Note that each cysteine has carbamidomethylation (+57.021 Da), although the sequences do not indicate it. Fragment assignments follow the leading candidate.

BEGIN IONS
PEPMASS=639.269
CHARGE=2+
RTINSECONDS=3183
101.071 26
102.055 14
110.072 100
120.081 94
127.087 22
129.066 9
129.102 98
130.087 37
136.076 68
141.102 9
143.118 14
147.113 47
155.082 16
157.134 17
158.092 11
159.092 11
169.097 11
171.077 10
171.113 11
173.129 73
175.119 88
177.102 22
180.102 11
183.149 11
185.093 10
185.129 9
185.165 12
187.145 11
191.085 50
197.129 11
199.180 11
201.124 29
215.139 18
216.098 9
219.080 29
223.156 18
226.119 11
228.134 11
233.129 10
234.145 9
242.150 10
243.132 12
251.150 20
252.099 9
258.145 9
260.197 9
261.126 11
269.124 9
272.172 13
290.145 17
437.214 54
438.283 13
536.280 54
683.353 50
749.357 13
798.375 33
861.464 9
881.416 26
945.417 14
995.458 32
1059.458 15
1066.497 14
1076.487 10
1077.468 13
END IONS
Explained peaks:
175.12: y1+ +R
290.15: y2+ +D
437.21: y3+ +F
536.28: y4+ +V
683.35: y5+ +F
798.38: y6+ +D
945.42: y7+ +M[Oxidation]
1059.46: y8+ +N
219.08: b2+ +M[Oxidation]A
158.09: y1-NH3+
881.42: y7-CH4SO+
995.46: y8-CH4SO+
1066.50: y9-CH4SO+
155.08: b2-CH4SO+
269.12: b3-CH4SO+
191.09: a2+
120.08: immonium F
Top hit: M[Oxidation]ANM[Oxidation]DFVFDR
Confidence: near certain, 99%
PTMs: oxidation on M1 and oxidation on M4
Elemental formula: C54H80N14O18S2
Calculated mass: 1276.5216 Da
Bond coverage: 8 of 9
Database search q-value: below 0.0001
Neutral mass: 1276.523 Da

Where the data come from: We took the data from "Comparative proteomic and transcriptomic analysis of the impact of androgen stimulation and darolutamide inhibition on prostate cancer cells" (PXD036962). Source species: Homo sapiens. VCaP cells lysed in 5% SDS, trypsin digestion (S-trap), high-pH reverse phase fractionation into 6 fractions, 2 h nanoLC-MS/MS on Q Exactive Plus, label-free quantification with MaxQuant. The sample: strain: VCaP; material: prostate cancer cell line. The peptides come from proteins digested with trypsin. Mass spectrometer Q Exactive Plus, fragmentation HCD.